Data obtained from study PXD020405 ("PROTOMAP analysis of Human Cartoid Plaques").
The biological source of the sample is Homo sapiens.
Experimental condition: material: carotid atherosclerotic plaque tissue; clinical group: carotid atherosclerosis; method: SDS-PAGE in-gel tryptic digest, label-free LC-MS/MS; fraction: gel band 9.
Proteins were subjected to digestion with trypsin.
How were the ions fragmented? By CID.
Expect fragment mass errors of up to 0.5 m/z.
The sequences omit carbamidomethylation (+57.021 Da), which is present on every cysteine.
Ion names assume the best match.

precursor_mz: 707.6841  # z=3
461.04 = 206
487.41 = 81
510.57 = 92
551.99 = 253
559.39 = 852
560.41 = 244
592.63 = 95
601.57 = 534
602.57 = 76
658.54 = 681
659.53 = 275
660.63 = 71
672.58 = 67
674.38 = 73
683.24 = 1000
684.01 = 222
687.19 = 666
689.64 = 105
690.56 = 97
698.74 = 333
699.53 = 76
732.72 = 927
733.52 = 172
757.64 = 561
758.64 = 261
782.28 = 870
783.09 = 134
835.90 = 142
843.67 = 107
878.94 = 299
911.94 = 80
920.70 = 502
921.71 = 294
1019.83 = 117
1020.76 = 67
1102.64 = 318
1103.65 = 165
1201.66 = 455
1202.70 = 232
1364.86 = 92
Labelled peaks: none
Peptide call: no reliable match